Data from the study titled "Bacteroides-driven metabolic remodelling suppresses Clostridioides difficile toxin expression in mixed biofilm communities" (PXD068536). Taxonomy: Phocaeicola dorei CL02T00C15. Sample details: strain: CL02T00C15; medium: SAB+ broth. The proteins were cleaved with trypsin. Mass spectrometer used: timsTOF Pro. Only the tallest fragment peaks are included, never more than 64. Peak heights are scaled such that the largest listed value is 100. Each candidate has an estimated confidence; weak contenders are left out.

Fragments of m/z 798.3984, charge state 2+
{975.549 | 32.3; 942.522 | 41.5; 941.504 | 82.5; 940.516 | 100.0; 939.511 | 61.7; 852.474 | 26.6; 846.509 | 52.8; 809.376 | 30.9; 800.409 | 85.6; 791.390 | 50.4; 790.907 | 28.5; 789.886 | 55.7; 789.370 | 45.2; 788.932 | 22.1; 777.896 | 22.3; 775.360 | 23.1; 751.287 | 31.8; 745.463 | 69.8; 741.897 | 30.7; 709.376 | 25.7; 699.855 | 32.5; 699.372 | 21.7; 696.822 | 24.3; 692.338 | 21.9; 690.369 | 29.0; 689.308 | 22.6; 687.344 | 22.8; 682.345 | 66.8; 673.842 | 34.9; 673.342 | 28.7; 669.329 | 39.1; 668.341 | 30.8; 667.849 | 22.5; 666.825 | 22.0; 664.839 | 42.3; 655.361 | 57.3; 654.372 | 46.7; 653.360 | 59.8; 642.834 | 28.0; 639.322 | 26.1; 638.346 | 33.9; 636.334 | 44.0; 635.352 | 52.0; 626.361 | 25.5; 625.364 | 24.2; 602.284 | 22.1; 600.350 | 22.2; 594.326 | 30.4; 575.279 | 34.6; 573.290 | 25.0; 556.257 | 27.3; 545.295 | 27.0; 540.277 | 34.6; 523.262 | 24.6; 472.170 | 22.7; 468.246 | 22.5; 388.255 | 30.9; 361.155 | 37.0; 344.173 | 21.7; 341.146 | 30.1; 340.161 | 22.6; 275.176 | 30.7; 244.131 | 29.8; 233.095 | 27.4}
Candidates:
1) TMQEMETPFIIAGK 99%
Modifications: none
Molecular formula: C70H114N16O22S2
Calculated monoisotopic mass: 1594.7735 Da
Intensity explained: 21%
Bonds covered: 7 of 13
Order not shown by the fragments: T1-M2, E4-M5, P8-I10, A12-K14
Interpreted peaks:
- b2, 233.095
- y3, 275.176
- b3, 361.155
- y4, 388.255
- y10-NH3++, 545.295
- y12-H2O++, 673.342
- y12-NH3++, 673.842
- y12++, 682.345
- y7, 745.463
- precursor-NH3++, 789.886
- y8, 846.509
- y9, 975.549